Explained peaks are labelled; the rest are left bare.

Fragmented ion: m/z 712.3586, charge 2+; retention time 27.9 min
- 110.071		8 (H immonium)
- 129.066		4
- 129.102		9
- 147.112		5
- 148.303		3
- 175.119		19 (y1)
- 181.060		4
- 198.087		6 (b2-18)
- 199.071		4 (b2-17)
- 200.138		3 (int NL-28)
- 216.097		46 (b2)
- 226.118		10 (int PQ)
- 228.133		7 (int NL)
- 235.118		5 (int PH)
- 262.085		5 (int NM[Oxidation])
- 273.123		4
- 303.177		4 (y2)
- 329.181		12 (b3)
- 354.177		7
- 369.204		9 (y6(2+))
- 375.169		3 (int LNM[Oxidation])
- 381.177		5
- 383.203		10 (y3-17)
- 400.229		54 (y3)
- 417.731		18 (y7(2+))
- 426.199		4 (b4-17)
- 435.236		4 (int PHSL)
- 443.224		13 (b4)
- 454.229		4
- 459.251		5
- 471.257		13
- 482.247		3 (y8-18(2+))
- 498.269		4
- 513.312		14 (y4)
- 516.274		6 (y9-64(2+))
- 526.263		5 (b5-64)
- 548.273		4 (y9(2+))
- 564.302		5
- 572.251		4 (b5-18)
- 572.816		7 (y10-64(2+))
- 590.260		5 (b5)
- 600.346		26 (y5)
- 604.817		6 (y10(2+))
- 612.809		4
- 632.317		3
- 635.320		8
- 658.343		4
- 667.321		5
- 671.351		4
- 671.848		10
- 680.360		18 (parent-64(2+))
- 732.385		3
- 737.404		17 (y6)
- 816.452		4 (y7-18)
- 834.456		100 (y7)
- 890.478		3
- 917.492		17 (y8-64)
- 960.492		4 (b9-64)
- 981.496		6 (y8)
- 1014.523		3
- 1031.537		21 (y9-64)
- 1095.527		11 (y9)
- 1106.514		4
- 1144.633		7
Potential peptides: {"TNLNM[Oxidation]PHSLPQR": "99%"}
Elemental formula: C59H98N20O19S | Calculated mass: 1422.7038 Da | Precursor error: -0.8 ppm | Explained intensity: 80% | Bond coverage: 10 of 11 | Source protein: Ubiquitin-associated and SH3 domain-containing protein B (UBASH3B, Q8TF42) | Position in protein: 417-428 | Organism: Homo sapiens | Precursor neutral mass: 1422.703 Da | Order taken from the database: T1-N2

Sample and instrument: The sample material stems from Homo sapiens. Conditions of this sample: clinical group: histologically normal; time: adult; material: platelets; extract: SDS-PAGE gel protein fractionation; method: gel fractionation, LTQ Orbitrap Elite; fraction: 17. enzyme=trypsin. The experiment used HCD for fragmentation.